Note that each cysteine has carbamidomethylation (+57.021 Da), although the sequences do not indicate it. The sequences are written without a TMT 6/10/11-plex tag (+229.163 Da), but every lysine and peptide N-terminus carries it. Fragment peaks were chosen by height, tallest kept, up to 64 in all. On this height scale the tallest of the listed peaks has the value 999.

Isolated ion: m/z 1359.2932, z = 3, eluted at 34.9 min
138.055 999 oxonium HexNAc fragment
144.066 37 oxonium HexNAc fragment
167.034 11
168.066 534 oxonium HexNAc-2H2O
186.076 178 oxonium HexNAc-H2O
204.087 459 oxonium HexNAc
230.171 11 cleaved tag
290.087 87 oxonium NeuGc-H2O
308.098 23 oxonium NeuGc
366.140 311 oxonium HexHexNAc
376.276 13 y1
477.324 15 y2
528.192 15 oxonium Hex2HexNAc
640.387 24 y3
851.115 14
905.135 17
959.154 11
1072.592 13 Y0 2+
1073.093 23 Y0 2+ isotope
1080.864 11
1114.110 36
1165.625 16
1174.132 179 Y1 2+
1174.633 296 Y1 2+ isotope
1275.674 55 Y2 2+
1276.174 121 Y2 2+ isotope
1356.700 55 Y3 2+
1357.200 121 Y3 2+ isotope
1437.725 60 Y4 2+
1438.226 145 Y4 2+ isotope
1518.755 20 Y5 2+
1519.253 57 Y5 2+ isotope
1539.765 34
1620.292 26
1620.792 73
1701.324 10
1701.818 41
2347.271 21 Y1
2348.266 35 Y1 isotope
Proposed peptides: {"TIEQERN(+1929.67)ASFVYTK as its M+2 isotope": "probable"}
Share of listed intensity explained: 93% | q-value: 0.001 | Observed mass: 4074.858 Da (M+2 peak)

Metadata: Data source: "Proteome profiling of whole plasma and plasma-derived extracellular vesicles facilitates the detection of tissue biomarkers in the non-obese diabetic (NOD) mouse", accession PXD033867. The sample material stems from Mus musculus. Enzyme used for proteolysis: trypsin. Spectra were acquired by HCD fragmentation; the instrument was Q Exactive HF.